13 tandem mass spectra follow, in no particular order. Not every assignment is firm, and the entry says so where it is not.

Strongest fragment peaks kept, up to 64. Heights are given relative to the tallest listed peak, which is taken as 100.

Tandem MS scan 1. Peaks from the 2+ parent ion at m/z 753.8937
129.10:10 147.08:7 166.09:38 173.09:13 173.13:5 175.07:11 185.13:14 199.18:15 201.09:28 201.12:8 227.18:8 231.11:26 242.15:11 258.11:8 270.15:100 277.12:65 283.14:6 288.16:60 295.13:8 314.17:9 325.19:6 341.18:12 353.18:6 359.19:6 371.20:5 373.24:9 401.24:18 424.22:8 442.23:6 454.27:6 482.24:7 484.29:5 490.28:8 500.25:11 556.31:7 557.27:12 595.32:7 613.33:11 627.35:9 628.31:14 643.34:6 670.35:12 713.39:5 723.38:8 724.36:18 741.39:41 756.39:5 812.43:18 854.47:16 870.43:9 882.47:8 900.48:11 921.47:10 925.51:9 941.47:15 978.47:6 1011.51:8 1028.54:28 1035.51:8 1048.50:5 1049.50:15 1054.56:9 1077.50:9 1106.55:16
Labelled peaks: 147.08 (a2); 166.09 (y1); 173.09 (int(AE-CO)); 173.13 (int(SI-CO)); 175.07 (b2); 185.13 (int(IA)); 199.18 (int(II-CO)); 201.09 (int(AE)); 201.12 (int(SI)); 227.18 (int(II)); 242.15 (int(QL)); 258.11 (int(EQ)); 270.15 (b3-H2O); 277.12 (y2-H2O); 288.16 (b3); 295.13 (y2); 314.17 (int(LAE)); 353.18 (int(EQL-H2O)); 371.20 (int(EQL)); 373.24 (a4); 401.24 (b4); 442.23 (b9-NH3²⁺); 454.27 (b5-H2O); 643.34 (b7); 882.47 (b9-H2O); 900.48 (b9); 921.47 (y8); 1011.51 (b10-NH3); 1028.54 (b10); 1035.51 (y9); 1106.55 (y10)
Candidate sequences:
#1 SSIIANGKEQLAEF	0.99
Chemical formula: C66H107N17O23
Error: +0.2 ppm
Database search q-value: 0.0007

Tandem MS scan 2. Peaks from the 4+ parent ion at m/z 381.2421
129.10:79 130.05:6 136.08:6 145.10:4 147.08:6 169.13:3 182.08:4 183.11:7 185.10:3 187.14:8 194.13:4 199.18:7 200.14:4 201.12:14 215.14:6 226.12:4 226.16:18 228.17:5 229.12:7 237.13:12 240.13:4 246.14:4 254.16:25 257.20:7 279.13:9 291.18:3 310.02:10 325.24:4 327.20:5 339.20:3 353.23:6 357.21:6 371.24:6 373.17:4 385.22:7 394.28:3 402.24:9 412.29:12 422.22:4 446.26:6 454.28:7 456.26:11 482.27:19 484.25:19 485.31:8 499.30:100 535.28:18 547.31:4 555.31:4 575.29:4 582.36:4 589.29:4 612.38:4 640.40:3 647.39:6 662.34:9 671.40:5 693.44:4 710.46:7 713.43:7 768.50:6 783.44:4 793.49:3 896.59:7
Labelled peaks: 130.05 (y1-NH3); 147.08 (y1); 228.17 (b2); 229.12 (y2-NH3); 246.14 (y2); 327.20 (int(PKT)); 339.20 (int(KVE-H2O)); 353.23 (int(PRV)); 357.21 (int(KVE)); 385.22 (y3-NH3); 402.24 (y3); 482.27 (y4-NH3); 485.31 (int(KKVE)); 499.30 (y4); 612.38 (y5); 693.44 (int(PKTIPR)); 713.43 (y6)
Candidate sequences:
#1 VKKVEPKTIPRVQ	0.98
Chemical formula: C69H124N20O18
Error: -0.6 ppm
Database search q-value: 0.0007

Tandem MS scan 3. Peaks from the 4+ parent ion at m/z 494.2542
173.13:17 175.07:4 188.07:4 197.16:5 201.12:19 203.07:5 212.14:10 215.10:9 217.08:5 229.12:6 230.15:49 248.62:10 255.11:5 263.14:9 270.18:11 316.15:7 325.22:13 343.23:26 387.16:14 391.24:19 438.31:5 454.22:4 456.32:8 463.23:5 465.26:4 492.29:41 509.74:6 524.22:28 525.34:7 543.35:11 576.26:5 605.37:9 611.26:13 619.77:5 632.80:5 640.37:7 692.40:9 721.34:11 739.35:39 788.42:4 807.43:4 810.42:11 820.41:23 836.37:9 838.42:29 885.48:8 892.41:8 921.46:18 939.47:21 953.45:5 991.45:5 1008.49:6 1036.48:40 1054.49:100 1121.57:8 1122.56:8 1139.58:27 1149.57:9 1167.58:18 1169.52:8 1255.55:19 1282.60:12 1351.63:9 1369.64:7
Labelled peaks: 173.13 (int(VT-CO)); 175.07 (int(DS-CO)); 201.12 (int(VT)); 203.07 (int(DS)); 212.14 (int(TK-H2O)); 217.08 (int(TD)); 229.12 (int(DI)); 230.15 (int(TK)); 255.11 (b2-NH3); 263.14 (y2); 316.15 (int(VTD)); 325.22 (int(LTK-H2O)); 343.23 (int(LTK)); 387.16 (b3); 391.24 (y3); 456.32 (int(LTKL)); 492.29 (y4); 524.22 (b4); 605.37 (y5); 611.26 (b5); 632.80 (b11-H2O²⁺); 692.40 (y6); 721.34 (b6-H2O); 739.35 (b6); 807.43 (y7); 810.42 (a7); 820.41 (b7-H2O); 838.42 (b7); 921.46 (b8-H2O); 939.47 (b8); 1036.48 (b9-H2O); 1054.49 (b9); 1139.58 (a10); 1149.57 (b10-H2O); 1167.58 (b10); 1282.60 (b11); 1351.63 (b12-H2O); 1369.64 (b12)
Candidate sequences:
#1 DRDHSKVTDIDSLTKLM	0.99
Chemical formula: C82H140N24O30S
Error: -0.6 ppm
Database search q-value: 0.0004

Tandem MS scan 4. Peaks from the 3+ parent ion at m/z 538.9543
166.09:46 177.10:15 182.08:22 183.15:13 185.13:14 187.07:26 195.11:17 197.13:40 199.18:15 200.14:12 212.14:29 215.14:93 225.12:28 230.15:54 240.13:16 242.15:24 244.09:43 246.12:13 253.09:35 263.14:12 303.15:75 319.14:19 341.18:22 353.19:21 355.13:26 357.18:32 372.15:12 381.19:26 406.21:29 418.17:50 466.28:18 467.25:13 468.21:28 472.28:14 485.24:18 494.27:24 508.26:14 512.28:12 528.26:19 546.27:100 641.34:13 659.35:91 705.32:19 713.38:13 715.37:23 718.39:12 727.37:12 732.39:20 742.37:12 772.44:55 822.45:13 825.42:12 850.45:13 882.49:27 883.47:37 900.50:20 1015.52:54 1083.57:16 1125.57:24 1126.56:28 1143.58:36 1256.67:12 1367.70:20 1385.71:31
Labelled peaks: 166.09 (y1); 212.14 (b2-H2O); 230.15 (b2); 242.15 (int(IQ)); 244.09 (int(QD)); 253.09 (int(DH)); 303.15 (y2); 341.18 (b3-H2O); 357.18 (int(IQD)); 372.15 (int(QDQ)); 381.19 (int(KDH)); 418.17 (y3); 472.28 (b4); 485.24 (int(IQDQ)); 494.27 (int(IKDH)); 508.26 (y8²⁺); 528.26 (y4-H2O); 546.27 (y4); 641.34 (y5-H2O); 659.35 (y5); 715.37 (b6); 772.44 (y6); 825.42 (b7-H2O); 882.49 (y7-H2O); 883.47 (y7-NH3); 900.50 (y7); 1015.52 (y8); 1125.57 (y9-H2O); 1126.56 (y9-NH3); 1143.58 (y9); 1256.67 (y10); 1367.70 (y11-H2O); 1385.71 (y11)
Candidate sequences:
#1 TKEIQDQLIKDHF	0.99
Chemical formula: C72H115N19O23
Error: -0.2 ppm
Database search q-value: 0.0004

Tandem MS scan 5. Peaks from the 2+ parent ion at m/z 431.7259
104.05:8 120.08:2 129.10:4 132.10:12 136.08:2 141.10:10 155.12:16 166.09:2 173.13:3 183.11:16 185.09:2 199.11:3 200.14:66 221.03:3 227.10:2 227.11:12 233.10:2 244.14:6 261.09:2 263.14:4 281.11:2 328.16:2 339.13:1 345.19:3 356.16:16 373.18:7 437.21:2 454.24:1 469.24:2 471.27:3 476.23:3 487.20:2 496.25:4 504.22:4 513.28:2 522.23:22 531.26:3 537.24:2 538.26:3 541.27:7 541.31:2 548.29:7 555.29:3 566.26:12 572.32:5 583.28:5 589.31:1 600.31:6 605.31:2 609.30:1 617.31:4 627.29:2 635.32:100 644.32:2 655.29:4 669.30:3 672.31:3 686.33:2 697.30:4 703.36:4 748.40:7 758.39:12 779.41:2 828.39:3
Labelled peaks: 104.05 (M immonium); 132.10 (y1); 200.14 (a2); 233.10 (int(EM-CO)); 244.14 (int(SR)); 261.09 (int(EM)); 263.14 (y2); 373.18 (int(SRE)); 454.24 (b4-NH3); 471.27 (b4); 504.22 (int(SREM)); 531.26 (y4-NH3); 548.29 (y4); 572.32 (a5); 583.28 (b5-NH3); 600.31 (b5); 617.31 (y5-H2O); 635.32 (y5); 748.40 (y6)
Candidate sequences:
#1 NISREML	0.90
#2 NLSREML	0.10
These differ only by I and L, which have the same mass.
Chemical formula: C35H63N11O12S
Error: -0.7 ppm

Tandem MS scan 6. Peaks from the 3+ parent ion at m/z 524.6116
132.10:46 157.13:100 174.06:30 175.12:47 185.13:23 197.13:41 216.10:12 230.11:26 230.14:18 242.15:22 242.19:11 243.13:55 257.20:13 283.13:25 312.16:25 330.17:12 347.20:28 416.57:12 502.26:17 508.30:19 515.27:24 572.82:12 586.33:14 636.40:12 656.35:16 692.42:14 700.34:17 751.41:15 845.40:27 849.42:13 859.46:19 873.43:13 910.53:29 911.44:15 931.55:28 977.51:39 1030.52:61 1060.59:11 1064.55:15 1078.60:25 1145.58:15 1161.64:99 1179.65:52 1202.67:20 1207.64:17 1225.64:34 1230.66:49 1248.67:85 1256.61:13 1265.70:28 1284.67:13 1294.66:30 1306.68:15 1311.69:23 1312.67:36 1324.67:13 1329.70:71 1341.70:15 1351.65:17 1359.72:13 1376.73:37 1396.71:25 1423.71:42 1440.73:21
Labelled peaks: 132.10 (y1); 157.13 (a2); 185.13 (b2); 242.15 (y2-H2O); 243.13 (y2-NH3); 330.17 (y3-NH3); 508.30 (int(KKNH)); 692.42 (b6); 931.55 (b8-H2O); 1060.59 (b9-H2O); 1078.60 (b9); 1161.64 (b10-CH4SO); 1207.64 (b10-H2O); 1225.64 (b10); 1248.67 (b11-CH4SO); 1284.67 (a11); 1294.66 (b11-H2O); 1312.67 (b11); 1376.73 (b12-CH4SO); 1423.71 (b12-NH3); 1440.73 (b12)
Candidate sequences:
#1 ALKKNHKEEM[Oxidation]SQL	0.99
Chemical formula: C66H114N20O22S
Error: -0.5 ppm
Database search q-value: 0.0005

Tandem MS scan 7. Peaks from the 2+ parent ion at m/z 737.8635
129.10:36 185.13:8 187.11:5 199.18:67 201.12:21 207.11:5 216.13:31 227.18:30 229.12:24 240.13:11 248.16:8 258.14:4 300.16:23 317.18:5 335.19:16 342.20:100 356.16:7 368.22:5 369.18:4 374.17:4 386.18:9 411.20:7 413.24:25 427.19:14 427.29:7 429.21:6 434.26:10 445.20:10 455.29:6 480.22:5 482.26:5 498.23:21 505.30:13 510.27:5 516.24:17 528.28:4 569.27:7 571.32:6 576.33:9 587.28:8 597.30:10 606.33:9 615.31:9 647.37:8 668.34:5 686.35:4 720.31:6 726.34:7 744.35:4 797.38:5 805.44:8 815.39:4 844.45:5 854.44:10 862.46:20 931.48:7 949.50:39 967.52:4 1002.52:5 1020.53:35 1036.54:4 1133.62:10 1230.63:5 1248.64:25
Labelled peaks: 571.32 (b6); 854.44 (b9); 949.50 (b10-H2O); 967.52 (b10); 1036.54 (b11-H2O)
Candidate sequences:
#1 KGVTNAPGEISVDGM	0.50
#2 none of these	0.50

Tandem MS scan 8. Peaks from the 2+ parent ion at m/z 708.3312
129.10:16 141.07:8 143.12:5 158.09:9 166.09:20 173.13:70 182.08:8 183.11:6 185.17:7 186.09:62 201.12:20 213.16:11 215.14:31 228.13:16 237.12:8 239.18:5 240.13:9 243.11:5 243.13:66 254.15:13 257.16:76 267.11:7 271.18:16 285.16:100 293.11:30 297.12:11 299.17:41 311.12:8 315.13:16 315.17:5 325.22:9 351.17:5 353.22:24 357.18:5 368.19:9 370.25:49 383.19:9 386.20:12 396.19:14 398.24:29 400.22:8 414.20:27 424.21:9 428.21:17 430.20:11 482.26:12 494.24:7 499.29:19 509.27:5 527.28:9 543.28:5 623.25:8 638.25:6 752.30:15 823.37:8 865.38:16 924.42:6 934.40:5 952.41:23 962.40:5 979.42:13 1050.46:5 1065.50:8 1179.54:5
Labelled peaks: 166.09 (y1); 173.13 (a2); 183.11 (b2-H2O); 201.12 (b2); 237.12 (y2); 315.17 (b3); 351.17 (y3); 430.20 (b4); 823.37 (b7); 924.42 (a8); 934.40 (b8-H2O); 952.41 (b8); 1065.50 (b9); 1179.54 (b10)
Candidate sequences:
#1 SLNDQQHEINAF	0.99
Chemical formula: C60H90N18O22
Error: +0.1 ppm
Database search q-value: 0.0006

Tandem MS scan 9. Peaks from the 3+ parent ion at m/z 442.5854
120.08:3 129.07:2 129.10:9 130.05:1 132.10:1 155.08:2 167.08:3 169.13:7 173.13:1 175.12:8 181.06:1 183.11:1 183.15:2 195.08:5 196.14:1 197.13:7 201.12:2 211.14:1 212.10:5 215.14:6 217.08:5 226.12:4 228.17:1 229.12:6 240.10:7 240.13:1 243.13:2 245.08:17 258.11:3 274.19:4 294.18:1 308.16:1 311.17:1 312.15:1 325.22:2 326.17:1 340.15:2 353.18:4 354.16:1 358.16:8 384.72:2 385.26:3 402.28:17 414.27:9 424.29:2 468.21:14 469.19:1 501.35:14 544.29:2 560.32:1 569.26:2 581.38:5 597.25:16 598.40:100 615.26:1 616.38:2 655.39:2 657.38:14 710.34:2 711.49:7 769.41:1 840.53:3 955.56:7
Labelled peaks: 169.13 (int(PV-CO)); 175.12 (y1); 183.15 (int(IP-CO)); 197.13 (int(PV)); 201.12 (int(ID-CO)); 211.14 (int(IP)); 215.14 (int(EI-CO)); 217.08 (int(DE-CO)); 228.17 (int(VK)); 229.12 (int(ID)); 240.10 (b2-H2O); 243.13 (int(EI)); 245.08 (int(DE)); 258.11 (b2); 274.19 (y2); 325.22 (int(PVK)); 340.15 (int(EID-H2O)); 353.18 (b3-H2O); 354.16 (b3-NH3); 358.16 (int(EID)); 385.26 (y3-NH3); 402.28 (y3); 424.29 (int(PVKV)); 468.21 (b4-H2O); 469.19 (b4-NH3); 501.35 (y4); 581.38 (y5-NH3); 597.25 (b5-H2O); 598.40 (y5); 615.26 (b5); 710.34 (b6-H2O); 711.49 (y6); 840.53 (y7); 955.56 (y8)
Candidate sequences:
#1 QEIDEIPVKVR	0.99
Chemical formula: C58H100N16O19
Error: -0.5 ppm
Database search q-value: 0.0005

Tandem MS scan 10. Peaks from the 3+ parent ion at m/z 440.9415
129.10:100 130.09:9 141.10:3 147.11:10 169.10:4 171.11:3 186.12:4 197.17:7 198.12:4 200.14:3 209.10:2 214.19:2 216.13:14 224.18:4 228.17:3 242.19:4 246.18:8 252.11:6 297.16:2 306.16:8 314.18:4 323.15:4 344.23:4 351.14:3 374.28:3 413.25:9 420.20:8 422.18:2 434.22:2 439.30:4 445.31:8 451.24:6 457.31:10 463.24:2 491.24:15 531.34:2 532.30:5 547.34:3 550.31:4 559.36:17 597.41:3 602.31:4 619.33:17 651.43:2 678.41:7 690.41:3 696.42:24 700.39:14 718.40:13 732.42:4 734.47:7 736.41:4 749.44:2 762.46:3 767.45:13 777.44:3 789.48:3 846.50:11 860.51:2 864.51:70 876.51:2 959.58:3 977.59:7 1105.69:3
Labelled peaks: 129.10 (y1-H2O); 130.09 (y1-NH3); 147.11 (y1); 198.12 (b2-H2O); 216.13 (b2); 228.17 (y2-H2O); 246.18 (y2); 306.16 (int(PAH)); 314.18 (int(NAK)); 323.15 (int(AHN)); 344.23 (b3); 374.28 (y3); 413.25 (int(NAKV)); 420.20 (int(PAHN)); 439.30 (b4-H2O); 445.31 (y4); 451.24 (int(HNAK)); 457.31 (b4); 491.24 (int(PAHNA)); 559.36 (y5); 619.33 (int(PAHNAK)); 696.42 (y6); 734.47 (a7); 762.46 (b7); 767.45 (y7); 864.51 (y8); 876.51 (b8); 977.59 (y9); 1105.69 (y10)
Candidate sequences:
#1 SKKIPAHNAKVK	0.99
Chemical formula: C59H105N19O15
Error: -0.8 ppm
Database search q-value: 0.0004

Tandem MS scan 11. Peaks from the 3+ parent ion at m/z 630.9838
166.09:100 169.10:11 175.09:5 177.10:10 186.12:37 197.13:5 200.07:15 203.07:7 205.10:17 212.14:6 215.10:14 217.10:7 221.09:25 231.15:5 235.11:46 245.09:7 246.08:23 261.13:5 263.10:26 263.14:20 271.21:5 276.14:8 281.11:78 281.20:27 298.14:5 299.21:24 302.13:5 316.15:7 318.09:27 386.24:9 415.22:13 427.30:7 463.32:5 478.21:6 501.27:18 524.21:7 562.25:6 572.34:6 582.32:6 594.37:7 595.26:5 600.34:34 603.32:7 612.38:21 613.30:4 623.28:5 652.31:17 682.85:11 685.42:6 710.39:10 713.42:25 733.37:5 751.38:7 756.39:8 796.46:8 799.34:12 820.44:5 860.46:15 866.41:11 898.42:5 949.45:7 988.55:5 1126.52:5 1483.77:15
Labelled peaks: 166.09 (y1); 169.10 (b2-NH3); 177.10 (int(GF-CO)); 186.12 (b2); 203.07 (int(SD)); 205.10 (int(GF)); 215.10 (int(DV)); 261.13 (int(IM[Oxidation])); 263.10 (y2-H2O); 271.21 (a3); 276.14 (int(M[Oxidation]K)); 281.11 (y2); 281.20 (b3-H2O); 298.14 (int(LSD-H2O)); 299.21 (b3); 302.13 (int(SDV)); 316.15 (int(LSD)); 386.24 (b4); 415.22 (int(LSDV)); 501.27 (b5); 572.34 (a6); 582.32 (b6-H2O); 600.34 (b6); 682.85 (b13²⁺); 685.42 (a7); 713.42 (b7); 756.39 (b14²⁺); 796.46 (b8-CH4SO); 860.46 (b8); 988.55 (b9)
Candidate sequences:
#1 GKLSDVIM[Oxidation]KN[Deamidated]GFGFVDF	0.90
Chemical formula: C87H131N19O26S
Error: +3.3 ppm

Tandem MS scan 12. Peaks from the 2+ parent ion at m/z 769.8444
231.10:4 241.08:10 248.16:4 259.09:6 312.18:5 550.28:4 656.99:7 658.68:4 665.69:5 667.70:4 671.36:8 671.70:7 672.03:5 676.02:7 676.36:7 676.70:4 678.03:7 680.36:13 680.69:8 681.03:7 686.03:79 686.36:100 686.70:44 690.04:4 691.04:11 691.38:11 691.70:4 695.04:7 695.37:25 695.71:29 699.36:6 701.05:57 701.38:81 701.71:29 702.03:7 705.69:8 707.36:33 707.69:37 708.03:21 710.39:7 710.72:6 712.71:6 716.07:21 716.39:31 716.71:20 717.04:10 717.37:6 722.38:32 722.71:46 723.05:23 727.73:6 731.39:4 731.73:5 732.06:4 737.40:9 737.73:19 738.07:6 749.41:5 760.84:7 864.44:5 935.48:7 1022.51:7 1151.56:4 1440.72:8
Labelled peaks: 231.10 (a2); 241.08 (b2-H2O); 248.16 (y2); 259.09 (b2); 550.28 (y5); 749.41 (y7); 760.84 (parent-H2O²⁺); 864.44 (y8); 935.48 (y9); 1022.51 (y10); 1151.56 (y11)
Candidate sequences:
#1 EEEESADKASSQTK	0.90
Chemical formula: C60H99N17O30
Error: -0.1 ppm
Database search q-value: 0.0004

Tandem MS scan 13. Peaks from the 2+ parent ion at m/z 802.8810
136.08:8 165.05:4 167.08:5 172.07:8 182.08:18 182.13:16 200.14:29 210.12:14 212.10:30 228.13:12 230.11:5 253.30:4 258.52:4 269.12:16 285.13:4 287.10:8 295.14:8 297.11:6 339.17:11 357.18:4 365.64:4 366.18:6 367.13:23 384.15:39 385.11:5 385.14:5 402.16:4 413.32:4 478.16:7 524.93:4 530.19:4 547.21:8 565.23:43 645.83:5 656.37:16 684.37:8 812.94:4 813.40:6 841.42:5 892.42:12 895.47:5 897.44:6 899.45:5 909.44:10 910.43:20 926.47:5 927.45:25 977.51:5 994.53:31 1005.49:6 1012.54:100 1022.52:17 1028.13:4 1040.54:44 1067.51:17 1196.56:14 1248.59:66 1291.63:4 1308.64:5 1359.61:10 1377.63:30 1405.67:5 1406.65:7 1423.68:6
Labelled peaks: 136.08 (Y immonium); 172.07 (int(NG)); 182.08 (y1); 200.14 (a2); 210.12 (b2-H2O); 212.10 (int(PN)); 228.13 (b2); 269.12 (int(PNG)); 287.10 (int(NGD)); 297.11 (y2); 339.17 (b3-H2O); 357.18 (b3); 384.15 (int(PNGD)); 547.21 (y5-H2O); 565.23 (y5); 645.83 (b12-H2O²⁺); 684.37 (int(PERTSI)); 909.44 (b8-H2O); 910.43 (b8-NH3); 927.45 (b8); 1012.54 (a9); 1022.52 (b9-H2O); 1040.54 (b9); 1248.59 (y11); 1291.63 (b12-NH3); 1359.61 (y12-H2O); 1377.63 (y12); 1405.67 (b13-H2O); 1406.65 (b13-NH3); 1423.68 (b13)
Candidate sequences:
#1 QVEPERTSIPNGDY	0.90
Chemical formula: C68H105N19O26
Error: -0.2 ppm
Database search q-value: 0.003

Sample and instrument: This one is from Caenorhabditis elegans. Meiotic nuclei isolated from young adults; anti-HA immunoprecipitation of SYP-4::HA, SDS-PAGE, in-gel trypsin or chymotrypsin digestion; nanoLC C18 (HSS T3) coupled to Orbitrap Fusion Lumos, positive mode, data-dependent MS/MS; Mascot search with phospho (STY). Digested with chymotrypsin.